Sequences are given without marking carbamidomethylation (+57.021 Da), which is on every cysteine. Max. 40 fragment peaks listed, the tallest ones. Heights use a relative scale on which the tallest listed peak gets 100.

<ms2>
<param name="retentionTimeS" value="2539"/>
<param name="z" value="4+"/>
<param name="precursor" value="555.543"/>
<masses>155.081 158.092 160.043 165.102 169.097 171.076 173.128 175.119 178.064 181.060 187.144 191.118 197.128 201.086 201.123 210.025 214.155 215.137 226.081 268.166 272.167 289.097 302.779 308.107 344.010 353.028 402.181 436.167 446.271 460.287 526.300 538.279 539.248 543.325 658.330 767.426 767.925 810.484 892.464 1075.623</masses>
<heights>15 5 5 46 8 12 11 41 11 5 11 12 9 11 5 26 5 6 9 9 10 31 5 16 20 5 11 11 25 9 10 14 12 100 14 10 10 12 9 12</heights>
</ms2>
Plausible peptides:
#1 FCQLHSSGARPPAPAVPGLTR - high
Modified residues: only the fixed ones | Elemental formula: C97H155N31O27S | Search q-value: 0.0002 | Protein: Latent-transforming growth factor beta-binding protein 4 (LTBP4, Q8N2S1) | Location: 179-199 | Species: Homo sapiens
Labelled peaks: 155.081 is PG internal, 158.092 is y1-NH3, 169.097 is PA internal, 175.119 is y1, 187.144 is LT-CO internal, 197.128 is VP internal, 215.137 is LT internal, 268.166 is PAV internal, 272.167 is y5^2, 289.097 is CQ internal, 308.107 is b2, 402.181 is CQL internal, 436.167 is b3, 446.271 is y4, 526.300 is y5-NH3, 543.325 is y5, 767.426 is y16^2, 767.925 is y16^2+i, 810.484 is y8, 1075.623 is y11

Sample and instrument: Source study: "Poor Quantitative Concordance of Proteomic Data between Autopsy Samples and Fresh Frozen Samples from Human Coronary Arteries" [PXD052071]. Sample species: Homo sapiens. Experimental condition: material: left anterior descending coronary artery, distal segment. Protease: trypsin. The fragmentation method was HCD, and the measurements were made on Q Exactive HF.